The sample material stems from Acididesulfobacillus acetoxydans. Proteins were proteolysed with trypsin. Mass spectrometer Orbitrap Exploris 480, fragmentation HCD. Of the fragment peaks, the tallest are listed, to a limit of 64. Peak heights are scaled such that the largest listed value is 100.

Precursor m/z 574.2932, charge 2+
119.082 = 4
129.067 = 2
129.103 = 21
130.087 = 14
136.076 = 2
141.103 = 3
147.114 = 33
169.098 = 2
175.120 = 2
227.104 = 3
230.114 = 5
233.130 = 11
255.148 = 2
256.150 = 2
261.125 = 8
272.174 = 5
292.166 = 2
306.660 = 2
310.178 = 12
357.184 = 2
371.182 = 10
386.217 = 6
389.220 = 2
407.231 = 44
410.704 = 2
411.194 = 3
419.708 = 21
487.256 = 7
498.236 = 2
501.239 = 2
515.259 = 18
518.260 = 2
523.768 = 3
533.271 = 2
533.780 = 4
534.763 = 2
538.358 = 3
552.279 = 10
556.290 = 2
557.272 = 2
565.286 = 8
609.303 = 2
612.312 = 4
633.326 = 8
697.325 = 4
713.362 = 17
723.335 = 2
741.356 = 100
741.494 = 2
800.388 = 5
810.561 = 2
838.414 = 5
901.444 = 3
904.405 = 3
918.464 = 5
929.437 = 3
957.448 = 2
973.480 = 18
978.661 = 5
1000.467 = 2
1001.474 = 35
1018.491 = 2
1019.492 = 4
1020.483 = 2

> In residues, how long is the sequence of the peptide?
Number of residues: 9.

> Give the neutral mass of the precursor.
The value is 1146.572 Da, the product of (m/z − 1.00728) and 2.

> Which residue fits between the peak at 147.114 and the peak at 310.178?
A difference of 163.064 is observed; it matches tyrosine (Y), residue mass 163.063.

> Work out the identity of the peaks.
y1-H2O	129.103
y1-NH3	130.087
immonium Y	136.076
y1	147.114
int EP	227.104
b2	230.114
int PY-CO	233.130
int PY	261.125
y2-H2O	292.166
b5++	306.660
y2	310.178
b6++	371.182
b3	386.217
y3-H2O	389.220
y3	407.231
b7-H2O++	410.704
b7-NH3++	411.194
b7++	419.708
b4-NH3	498.236
b8++	501.239
b4	515.259
y4-H2O	518.260
y8++	523.768
precursor-H2O++	565.286
b5	612.312
y5	633.326
a6	713.362
b6	741.356
b7	838.414
y7-NH3	901.444
y7	918.464
a8	973.480
b8	1001.474

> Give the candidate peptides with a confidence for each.
- TQREPEPYK [confident]